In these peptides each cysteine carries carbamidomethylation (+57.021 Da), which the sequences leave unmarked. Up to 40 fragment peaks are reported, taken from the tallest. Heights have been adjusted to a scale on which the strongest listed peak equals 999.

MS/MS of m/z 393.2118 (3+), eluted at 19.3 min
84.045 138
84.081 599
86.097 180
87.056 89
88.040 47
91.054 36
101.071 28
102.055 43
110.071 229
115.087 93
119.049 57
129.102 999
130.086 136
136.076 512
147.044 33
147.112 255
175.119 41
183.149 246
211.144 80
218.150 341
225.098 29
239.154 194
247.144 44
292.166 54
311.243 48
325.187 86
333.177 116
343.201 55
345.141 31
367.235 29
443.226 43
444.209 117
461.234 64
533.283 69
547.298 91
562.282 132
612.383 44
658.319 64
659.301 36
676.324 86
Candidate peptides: {"YKPINTQDAK": "99%"}
Modified residues: none
Molecular formula: C52H84N14O17
Calculated mass: 1176.6139 Da
Intensity explained: 74%
Bonds covered: 7 of 9
Order not shown by the fragments: Y1-K2, P3-I4
Interpreted peaks: 84.045: imm. Q-NH3; 84.081: imm. K-NH3; 86.097: imm. L/I; 87.056: imm. N; 88.040: imm. D; 101.071: imm. Q; 129.102: y1-H2O; 130.086: y1-NH3; 136.076: imm. Y; 147.112: y1; 218.150: y2; 292.166: b2; 325.187: PIN internal; 333.177: y3; 345.141: TQD internal; 443.226: y4-H2O; 444.209: y4-NH3; 461.234: y4; 562.282: y5; 658.319: y6-H2O; 659.301: y6-NH3; 676.324: y6

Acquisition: Taxonomy: Schistosoma mansoni. Sample conditions: material: esophageal fragment; time: adult, 45 days after mouse infection. Peptides were produced with trypsin as the protease.